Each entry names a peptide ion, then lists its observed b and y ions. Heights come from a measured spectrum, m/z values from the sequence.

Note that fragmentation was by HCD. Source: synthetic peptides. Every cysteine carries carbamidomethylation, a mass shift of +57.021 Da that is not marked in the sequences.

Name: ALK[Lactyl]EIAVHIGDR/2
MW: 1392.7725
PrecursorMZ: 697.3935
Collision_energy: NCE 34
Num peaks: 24
175.119 37 y1
185.128 13 b2
290.146 2 y2
347.167 29 y3
384.212 3 y7++
385.245 58 b3
440.754 5 y8++
460.251 21 y4
505.275 2 y9++
514.287 34 b4
597.310 58 y5
605.333 38 y10++
610.338 4 b11++
627.371 6 b5
661.875 6 y11++
696.379 41 y6
698.408 10 b6
767.416 100 y7
797.477 4 b7
880.500 73 y8
934.536 6 b8
1009.543 97 y9
1047.620 2 b9
1209.659 41 y10

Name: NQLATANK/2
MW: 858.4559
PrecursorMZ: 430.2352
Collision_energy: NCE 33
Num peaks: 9
147.113 10 y1
243.109 19 b2
252.642 1 y5++
261.156 1 y2
309.184 2 y6++
356.193 1 b3
504.278 76 y5
617.362 100 y6
745.420 11 y7

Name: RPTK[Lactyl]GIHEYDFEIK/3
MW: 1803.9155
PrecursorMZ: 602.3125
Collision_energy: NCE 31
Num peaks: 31
147.113 84 y1
254.161 5 b2
260.197 68 y2
278.166 5 b4++
306.677 3 b5++
363.219 3 b6++
389.239 1 y3
431.748 33 b7++
496.270 36 b8++
536.308 18 y4
540.753 14 y8++
555.325 3 b4
577.801 25 b9++
612.346 22 b5
635.315 100 b10++
651.335 4 y5
708.849 36 b11++
725.430 47 b6
773.370 70 b12++
814.398 24 y6
824.914 4 y13++
829.912 6 b13++
862.489 11 b7
943.441 27 y7
991.532 9 b8
1080.500 6 y8
1154.595 1 b9
1193.584 1 y9
1269.622 1 b10
1416.691 1 b11
1545.733 2 b12

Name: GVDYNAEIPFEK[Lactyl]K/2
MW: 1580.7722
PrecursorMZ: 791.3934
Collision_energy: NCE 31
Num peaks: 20
147.113 8 y1
157.097 24 b2
272.124 30 b3
347.229 22 y2
417.242 1 y6++
435.187 2 b4
476.271 11 y3
549.230 2 b5
620.267 2 b6
623.340 6 y4
713.348 1 y11++
720.393 100 y5
749.310 2 b7
833.477 21 y6
862.394 1 b8
962.519 11 y7
1033.556 16 y8
1147.599 11 y9
1310.663 3 y10
1425.690 3 y11

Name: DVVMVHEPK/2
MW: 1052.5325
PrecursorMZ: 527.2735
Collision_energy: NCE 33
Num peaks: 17
147.113 10 y1
215.103 100 b2
244.166 42 y2
305.171 5 y5++
314.171 38 b3
370.692 11 y6++
373.208 9 y3
420.226 38 y7++
445.212 11 b4
469.760 3 y8++
510.267 35 y4
544.280 5 b5
609.336 61 y5
681.339 6 b6
740.376 84 y6
810.381 9 b7
839.444 77 y7

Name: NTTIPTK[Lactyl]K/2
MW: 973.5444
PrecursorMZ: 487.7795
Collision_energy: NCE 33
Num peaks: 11
147.113 3 y1
216.098 21 b2
273.168 5 y4++
317.146 3 b3
329.710 1 y5++
347.229 17 y2
448.277 9 y3
545.329 100 y4
658.413 15 y5
759.461 15 y6
860.509 1 y7

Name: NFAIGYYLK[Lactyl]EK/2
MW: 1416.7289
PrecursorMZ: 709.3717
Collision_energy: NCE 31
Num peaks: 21
147.113 7 y1
262.119 100 b2
276.155 5 y2
333.156 88 b3
376.713 1 y5++
446.240 4 b4
458.245 4 y6++
476.271 33 y3
503.261 2 b5
543.297 1 y8++
589.356 16 y4
636.319 1 b10++
666.325 1 b6
752.419 15 y5
829.388 1 b7
915.482 14 y6
942.472 1 b8
972.504 56 y7
1085.588 27 y8
1142.588 1 b9
1156.625 21 y9

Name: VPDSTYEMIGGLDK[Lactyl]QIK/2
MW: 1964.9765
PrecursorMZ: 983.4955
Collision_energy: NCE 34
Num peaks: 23
147.113 21 y1
197.128 17 b2
260.197 14 y2
312.155 19 b3
388.255 14 y3
399.187 10 b4
500.235 3 b5
588.372 44 y4
703.398 16 y5
784.405 15 y13++
792.341 12 b7
816.483 8 y6
873.504 19 y7
923.382 8 b8
930.525 100 y8
1036.466 6 b9
1043.609 41 y9
1174.650 32 y10
1303.693 25 y11
1466.756 15 y12
1567.804 7 y13
1654.836 7 y14
1769.863 8 y15

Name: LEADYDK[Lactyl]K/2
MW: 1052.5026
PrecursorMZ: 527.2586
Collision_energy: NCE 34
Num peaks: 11
147.113 15 y1
243.134 54 b2
313.163 1 y4++
314.171 4 b3
347.229 69 y2
429.198 3 b4
462.256 22 y3
625.319 34 y4
740.346 25 y5
811.383 100 y6
940.426 37 y7

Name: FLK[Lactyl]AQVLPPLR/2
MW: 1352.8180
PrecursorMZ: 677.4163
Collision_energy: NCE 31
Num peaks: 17
175.119 69 y1
261.160 11 b2
288.203 3 y2
298.200 17 y5++
380.224 3 b6++
461.276 35 b3
482.309 100 y4
532.313 7 b4
595.393 23 y5
660.372 2 b5
694.461 24 y6
759.440 5 b6
822.520 38 y7
872.524 4 b7
893.557 61 y8
1093.673 13 y9
1206.757 3 y10

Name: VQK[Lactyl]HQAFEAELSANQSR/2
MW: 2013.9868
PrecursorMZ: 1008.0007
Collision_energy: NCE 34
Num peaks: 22
175.119 22 y1
228.134 17 b2
428.250 44 b3
565.309 29 b4
575.290 14 y5
662.322 31 y6
693.368 27 b5
764.405 20 b6
775.406 19 y7
794.379 12 y14++
894.437 12 y15++
904.448 17 y8
911.473 12 b7
975.485 35 y9
1040.516 14 b8
1104.528 36 y10
1111.553 9 b9
1240.596 8 b10
1251.596 87 y11
1322.634 100 y12
1450.692 79 y13
1587.751 38 y14